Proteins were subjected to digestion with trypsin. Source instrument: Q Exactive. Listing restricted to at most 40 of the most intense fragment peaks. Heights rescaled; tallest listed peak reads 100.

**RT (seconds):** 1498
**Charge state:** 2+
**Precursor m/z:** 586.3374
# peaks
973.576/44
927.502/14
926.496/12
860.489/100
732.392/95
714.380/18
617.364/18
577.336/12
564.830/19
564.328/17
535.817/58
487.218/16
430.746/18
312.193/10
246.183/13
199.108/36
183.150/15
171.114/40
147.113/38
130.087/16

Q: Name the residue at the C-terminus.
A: It is lysine (K).

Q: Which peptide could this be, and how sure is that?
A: TPIKDAATGAVK [almost certain, 99%]

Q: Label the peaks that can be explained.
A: y1 at 147.113, y2 at 246.183, y7 at 617.364, y8 at 732.392, y9 at 860.489, y9^2 at 430.746, y10 at 973.576, y11^2 at 535.817, b2 at 199.108, b3 at 312.193, b10 at 926.496, y1-17 at 130.087, y8-18 at 714.380, a2 at 171.114, precursor-18^2 at 577.336, b10+i at 927.502

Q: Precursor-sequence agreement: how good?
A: The mass error is -0.5 ppm, as the calculated m/z is 586.3377.

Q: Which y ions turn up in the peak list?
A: y1, y2, y7, y8, y9, y10 and y11.

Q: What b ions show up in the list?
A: b2, b3 and b10.